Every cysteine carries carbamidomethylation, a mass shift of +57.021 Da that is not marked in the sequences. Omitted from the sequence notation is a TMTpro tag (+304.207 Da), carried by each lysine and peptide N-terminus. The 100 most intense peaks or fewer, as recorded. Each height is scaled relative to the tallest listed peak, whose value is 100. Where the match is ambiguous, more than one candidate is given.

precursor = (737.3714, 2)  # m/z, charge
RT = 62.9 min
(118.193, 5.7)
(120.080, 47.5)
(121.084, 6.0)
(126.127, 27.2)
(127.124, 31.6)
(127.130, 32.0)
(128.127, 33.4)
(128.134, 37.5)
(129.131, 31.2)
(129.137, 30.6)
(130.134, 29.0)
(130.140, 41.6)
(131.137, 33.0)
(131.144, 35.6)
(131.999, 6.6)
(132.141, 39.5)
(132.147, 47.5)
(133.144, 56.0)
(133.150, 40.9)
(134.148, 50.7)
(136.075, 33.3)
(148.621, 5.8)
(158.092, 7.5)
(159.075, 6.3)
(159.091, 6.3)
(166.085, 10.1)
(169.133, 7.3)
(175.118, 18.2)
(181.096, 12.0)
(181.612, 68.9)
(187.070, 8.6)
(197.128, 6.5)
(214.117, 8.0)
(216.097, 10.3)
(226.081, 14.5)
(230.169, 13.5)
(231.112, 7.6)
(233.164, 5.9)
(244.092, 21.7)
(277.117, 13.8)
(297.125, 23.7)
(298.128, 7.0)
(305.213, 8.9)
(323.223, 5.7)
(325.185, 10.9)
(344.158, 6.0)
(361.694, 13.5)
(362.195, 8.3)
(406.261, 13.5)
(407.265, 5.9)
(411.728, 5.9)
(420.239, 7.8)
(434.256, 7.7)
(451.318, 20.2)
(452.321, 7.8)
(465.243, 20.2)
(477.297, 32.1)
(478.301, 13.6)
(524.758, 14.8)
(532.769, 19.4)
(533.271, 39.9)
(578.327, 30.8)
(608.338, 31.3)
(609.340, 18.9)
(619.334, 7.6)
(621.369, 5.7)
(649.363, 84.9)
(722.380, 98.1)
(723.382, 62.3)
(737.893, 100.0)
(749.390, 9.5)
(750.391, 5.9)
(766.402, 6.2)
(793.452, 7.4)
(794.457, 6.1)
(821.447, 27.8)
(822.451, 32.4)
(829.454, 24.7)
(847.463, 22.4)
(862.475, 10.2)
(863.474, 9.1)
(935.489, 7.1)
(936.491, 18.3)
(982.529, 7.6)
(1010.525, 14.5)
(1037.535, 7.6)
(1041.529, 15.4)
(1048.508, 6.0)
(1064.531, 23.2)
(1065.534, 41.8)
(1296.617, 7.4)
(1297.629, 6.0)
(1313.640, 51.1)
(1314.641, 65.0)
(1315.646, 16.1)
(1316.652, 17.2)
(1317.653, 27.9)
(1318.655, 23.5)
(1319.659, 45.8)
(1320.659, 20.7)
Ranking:
1. TAMNVNEIFM | 99%
Chemical formula: C58[13C]7H105N13[15N]2O19S2 | Theoretical neutral mass: 1472.7328 Da | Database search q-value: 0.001 | Source protein: Ras-related protein Rab-5C (RAB5C, P51148) | Position in protein: 167-176 | Cleavage: one end was not made by the enzyme | Residues whose order the peaks leave open: F9-M10
Marked peaks: y2 297.125; b1 406.261; b2 477.297; b3 608.338; b4 722.380; b5 821.447; b6 935.489; b7 1064.531; a5 793.452; F immonium 120.080; intact tag 305.213; reporter ion 126.127; reporter ion 127.124; reporter ion 127.130; reporter ion 128.127; reporter ion 128.134; reporter ion 129.131; reporter ion 129.137; reporter ion 130.134; reporter ion 130.140; reporter ion 131.137; reporter ion 131.144; reporter ion 132.141; reporter ion 132.147; reporter ion 133.144; reporter ion 133.150; reporter ion 134.148; F immonium M+1 121.084; y2 M+1 298.128; b1 M+1 407.265; b2 M+1 478.301; b3 M+1 609.340; b4 M+1 723.382; a5 M+1 794.457

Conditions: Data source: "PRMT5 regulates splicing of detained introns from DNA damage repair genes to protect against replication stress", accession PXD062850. organism=Homo sapiens. Cleavage enzyme: trypsin. The fragmentation method was HCD, and the measurements were made on Orbitrap Eclipse.